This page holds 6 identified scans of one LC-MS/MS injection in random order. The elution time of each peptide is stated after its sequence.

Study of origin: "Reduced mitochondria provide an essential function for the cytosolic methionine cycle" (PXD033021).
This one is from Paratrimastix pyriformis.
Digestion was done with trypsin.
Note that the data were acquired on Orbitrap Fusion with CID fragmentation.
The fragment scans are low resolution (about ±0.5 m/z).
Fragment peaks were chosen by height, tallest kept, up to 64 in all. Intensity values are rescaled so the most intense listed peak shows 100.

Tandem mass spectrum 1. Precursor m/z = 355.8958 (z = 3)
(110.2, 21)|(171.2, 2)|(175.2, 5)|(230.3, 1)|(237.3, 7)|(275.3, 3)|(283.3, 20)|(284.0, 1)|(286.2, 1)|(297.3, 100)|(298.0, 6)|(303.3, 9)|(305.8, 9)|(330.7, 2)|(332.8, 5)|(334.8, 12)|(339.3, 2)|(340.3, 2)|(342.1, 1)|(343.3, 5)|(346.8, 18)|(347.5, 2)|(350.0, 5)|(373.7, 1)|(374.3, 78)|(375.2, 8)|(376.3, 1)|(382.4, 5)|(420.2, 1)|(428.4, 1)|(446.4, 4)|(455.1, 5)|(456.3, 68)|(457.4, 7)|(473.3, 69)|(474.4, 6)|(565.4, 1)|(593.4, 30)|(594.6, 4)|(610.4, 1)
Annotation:
mz,ion
110.2,imm. H
175.2,y(1)
237.3,y(4) 2+
297.3,b(3) 2+
303.3,y(2)
305.8,y(5) 2+
343.3,b(1)
346.8,b(4) 2+
350.0,precursor-H2O 3+
374.3,y(3)
375.2,y(3) isotope
382.4,b(5) 2+
446.4,b(6) 2+
456.3,b(2)
457.4,b(2) isotope
473.3,y(4)
474.4,y(4) isotope
593.4,b(3)
594.6,b(3) isotope
610.4,y(5)
Call: [TMT6plex]-ILHVAQR
Estimated probability: 99%
Retention time: 49.9 min

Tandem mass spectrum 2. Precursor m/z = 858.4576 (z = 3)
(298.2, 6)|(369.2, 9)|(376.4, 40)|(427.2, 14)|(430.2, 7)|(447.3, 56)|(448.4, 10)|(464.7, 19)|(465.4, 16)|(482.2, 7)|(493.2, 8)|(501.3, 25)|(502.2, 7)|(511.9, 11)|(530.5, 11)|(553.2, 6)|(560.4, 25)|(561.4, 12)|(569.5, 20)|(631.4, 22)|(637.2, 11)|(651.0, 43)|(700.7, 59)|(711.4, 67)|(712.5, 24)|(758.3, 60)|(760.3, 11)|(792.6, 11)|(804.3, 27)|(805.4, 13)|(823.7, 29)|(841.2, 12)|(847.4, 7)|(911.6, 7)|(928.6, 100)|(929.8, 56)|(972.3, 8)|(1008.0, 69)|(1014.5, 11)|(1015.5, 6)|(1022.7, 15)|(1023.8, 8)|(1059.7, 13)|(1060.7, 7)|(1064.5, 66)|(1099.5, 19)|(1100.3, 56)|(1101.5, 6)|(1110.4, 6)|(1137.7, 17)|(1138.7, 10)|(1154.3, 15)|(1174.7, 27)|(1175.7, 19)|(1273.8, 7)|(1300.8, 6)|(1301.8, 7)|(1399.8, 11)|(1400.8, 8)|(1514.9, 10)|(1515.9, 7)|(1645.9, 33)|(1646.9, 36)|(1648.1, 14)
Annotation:
mz,ion
376.4,y(1)
447.3,y(2)
448.4,y(2) isotope
501.3,b(3)
502.2,b(3) isotope
511.9,b(8) 2+
530.5,y(8) 2+
560.4,y(3)
561.4,y(3) isotope
569.5,b(9) 2+
631.4,y(4)
637.2,y(10) 2+
651.0,b(10) 2+
700.7,b(11) 2+
711.4,b(5)
712.5,b(5) isotope
758.3,b(12) 2+
760.3,y(5)
823.7,b(13) 2+
911.6,y(7)-NH3
928.6,y(7)
929.8,y(7) isotope
972.3,b(16) 2+
1022.7,b(8)
1023.8,b(8) isotope
1059.7,y(8)
1060.7,y(8) isotope
1064.5,b(18) 2+
1137.7,b(9)
1138.7,b(9) isotope
1174.7,y(9)
1175.7,y(9) isotope
1273.8,y(10)
1300.8,b(10)
1399.8,b(11)
1400.8,b(11) isotope
1514.9,b(12)
1515.9,b(12) isotope
1645.9,b(13)
1646.9,b(13) isotope
Call: [TMT6plex]-EAAPLPDVDYVDMPAEALAK[TMT6plex]
Estimated probability: 99%
Retention time: 143.0 min

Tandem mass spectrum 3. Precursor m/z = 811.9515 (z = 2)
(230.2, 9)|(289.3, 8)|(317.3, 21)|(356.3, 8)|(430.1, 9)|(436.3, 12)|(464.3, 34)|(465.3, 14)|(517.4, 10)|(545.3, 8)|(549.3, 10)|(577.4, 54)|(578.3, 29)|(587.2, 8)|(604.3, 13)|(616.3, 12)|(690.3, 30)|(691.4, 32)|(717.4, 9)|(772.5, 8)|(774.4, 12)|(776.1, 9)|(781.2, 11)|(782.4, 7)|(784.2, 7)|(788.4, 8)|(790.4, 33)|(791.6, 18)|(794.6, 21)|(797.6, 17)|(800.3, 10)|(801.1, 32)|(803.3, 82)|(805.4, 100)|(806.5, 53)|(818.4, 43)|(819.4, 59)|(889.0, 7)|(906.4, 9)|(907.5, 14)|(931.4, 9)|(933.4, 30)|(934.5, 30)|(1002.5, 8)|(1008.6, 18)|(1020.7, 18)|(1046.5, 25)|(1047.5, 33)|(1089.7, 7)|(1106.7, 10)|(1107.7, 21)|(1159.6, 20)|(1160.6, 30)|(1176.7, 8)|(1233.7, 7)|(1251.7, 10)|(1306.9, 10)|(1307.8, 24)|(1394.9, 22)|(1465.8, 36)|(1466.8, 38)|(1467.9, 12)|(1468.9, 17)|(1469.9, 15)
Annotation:
mz,ion
289.3,a(1)
317.3,b(1)
356.3,y(3)-NH3
430.1,y(4)
436.3,a(2)
464.3,b(2)
465.3,b(2) isotope
517.4,y(5)
549.3,a(3)
577.4,b(3)
587.2,y(6)-NH3
604.3,y(6)
690.3,b(4)
717.4,y(7)
788.4,b(5)-NH3
803.3,precursor-H2O 2+
805.4,b(5)
806.5,b(5) isotope
818.4,y(8)
906.4,b(6)
933.4,y(9)
1002.5,b(7)-NH3
1046.5,y(10)
1089.7,b(8)-NH3
1106.7,b(8)
1159.6,y(11)
1233.7,b(10)-NH3
Call: [TMT6plex]-SFLIDTLSSGPTR
Estimated probability: 99%
Retention time: 116.7 min

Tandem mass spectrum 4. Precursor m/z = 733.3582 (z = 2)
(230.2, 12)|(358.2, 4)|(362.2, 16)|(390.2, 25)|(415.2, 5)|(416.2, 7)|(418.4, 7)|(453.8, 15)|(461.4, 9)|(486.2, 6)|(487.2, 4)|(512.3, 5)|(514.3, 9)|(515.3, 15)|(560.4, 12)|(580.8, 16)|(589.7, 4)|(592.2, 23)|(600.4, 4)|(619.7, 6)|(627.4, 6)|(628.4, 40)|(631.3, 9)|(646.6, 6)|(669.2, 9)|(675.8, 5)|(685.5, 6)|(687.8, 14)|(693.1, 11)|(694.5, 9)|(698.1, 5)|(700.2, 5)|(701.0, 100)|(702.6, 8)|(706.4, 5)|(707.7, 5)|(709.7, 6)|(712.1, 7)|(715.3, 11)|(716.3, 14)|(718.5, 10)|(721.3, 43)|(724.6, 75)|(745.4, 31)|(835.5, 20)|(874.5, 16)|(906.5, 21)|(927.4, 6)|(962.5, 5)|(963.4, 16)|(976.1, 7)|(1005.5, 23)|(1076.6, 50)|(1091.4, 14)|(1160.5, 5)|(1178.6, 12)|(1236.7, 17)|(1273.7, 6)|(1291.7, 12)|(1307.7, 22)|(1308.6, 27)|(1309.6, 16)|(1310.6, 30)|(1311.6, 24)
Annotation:
mz,ion
358.2,y(3)-NH3
362.2,a(1)
390.2,b(1)
461.4,b(2)
486.2,y(4)-NH3
560.4,y(5)
592.2,b(3)
631.3,y(6)
721.3,b(4)
724.6,precursor-H2O 2+
745.4,y(7)
835.5,b(5)
874.5,y(8)
906.5,b(6)
963.4,b(7)
1005.5,y(9)
1076.6,y(10)
1091.4,b(8)
1160.5,b(9)-H2O
1178.6,b(9)
1273.7,b(10)-H2O
1291.7,b(10)
Call: [TMT6plex]-C[Carbamidomethyl]AMENAGQSLR
Estimated probability: 99%
Retention time: 56.6 min

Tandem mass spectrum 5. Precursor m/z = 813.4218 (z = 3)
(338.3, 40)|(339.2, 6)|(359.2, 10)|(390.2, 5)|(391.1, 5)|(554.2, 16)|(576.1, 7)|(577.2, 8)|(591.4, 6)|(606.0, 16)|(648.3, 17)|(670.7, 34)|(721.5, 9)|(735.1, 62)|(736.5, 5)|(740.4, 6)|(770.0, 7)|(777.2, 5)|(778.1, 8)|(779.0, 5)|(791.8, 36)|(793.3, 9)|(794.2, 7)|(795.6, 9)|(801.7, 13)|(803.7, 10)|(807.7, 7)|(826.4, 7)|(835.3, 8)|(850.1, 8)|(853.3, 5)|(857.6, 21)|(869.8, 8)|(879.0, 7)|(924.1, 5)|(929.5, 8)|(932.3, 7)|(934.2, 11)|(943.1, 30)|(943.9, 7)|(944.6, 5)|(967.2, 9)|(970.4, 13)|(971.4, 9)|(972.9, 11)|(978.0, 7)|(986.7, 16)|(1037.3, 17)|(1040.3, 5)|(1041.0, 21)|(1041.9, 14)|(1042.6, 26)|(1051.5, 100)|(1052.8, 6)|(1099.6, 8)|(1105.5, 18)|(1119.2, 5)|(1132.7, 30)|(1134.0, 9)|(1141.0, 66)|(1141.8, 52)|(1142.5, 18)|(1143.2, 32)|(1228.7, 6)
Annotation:
mz,ion
338.3,y(2)
359.2,b(1)
554.2,y(4)
606.0,b(6) 2+ or y(10)-H2O 2+
670.7,b(7) 2+
735.1,b(8) 2+
740.4,b(4)
791.8,b(9) 2+
793.3,y(11) 2+
807.7,precursor-H2O 3+
835.3,b(10) 2+
850.1,y(12) 2+
853.3,b(5)
857.6,y(7)
869.8,b(11)-H2O 2+
934.2,b(12)-H2O 2+
943.1,b(12) 2+
967.2,y(14) 2+
970.4,y(8)
971.4,y(8) isotope
986.7,b(13) 2+
1051.5,b(14) 2+
1099.6,y(9)
1132.7,b(15) 2+
1228.7,y(10)
Call: [TMT6plex]-EFSFLK[TMT6plex]EEISSESEYR
Estimated probability: 99%
Retention time: 117.4 min

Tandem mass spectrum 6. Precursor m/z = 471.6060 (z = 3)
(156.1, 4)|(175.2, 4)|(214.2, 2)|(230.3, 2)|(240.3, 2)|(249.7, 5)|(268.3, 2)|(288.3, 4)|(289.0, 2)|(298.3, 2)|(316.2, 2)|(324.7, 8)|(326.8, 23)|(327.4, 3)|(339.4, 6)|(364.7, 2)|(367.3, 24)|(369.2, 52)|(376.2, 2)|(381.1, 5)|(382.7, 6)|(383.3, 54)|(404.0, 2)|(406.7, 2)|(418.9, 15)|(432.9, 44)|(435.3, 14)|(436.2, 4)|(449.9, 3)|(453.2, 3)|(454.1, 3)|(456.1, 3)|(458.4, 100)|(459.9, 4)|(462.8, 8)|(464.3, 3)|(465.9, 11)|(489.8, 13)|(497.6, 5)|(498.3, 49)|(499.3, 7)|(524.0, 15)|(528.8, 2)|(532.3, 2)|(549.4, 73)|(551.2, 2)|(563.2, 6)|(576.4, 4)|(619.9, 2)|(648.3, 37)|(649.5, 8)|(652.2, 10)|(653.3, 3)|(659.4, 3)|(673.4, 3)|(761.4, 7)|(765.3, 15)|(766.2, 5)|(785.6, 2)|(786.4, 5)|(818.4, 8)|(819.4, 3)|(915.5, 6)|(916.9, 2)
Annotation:
mz,ion
175.2,y(1)
288.3,y(2)
324.7,y(5) 2+
326.8,b(4) 2+
367.3,b(1)
383.3,b(5) 2+
432.9,b(6) 2+
435.3,y(3)
436.2,y(3) isotope
458.4,y(8) 2+
465.9,precursor-H2O 3+
489.8,b(7) 2+
498.3,b(2)
499.3,b(2) isotope
524.0,y(9) 2+
549.4,y(4)
648.3,y(5)
649.5,y(5) isotope
652.2,b(4)
653.3,b(4) isotope
761.4,y(6)
765.3,b(5)
766.2,b(5) isotope
818.4,y(7)
819.4,y(7) isotope
915.5,y(8)
Call: [TMT6plex]-HMPGLVNFLR
Estimated probability: 99%
Retention time: 100.5 min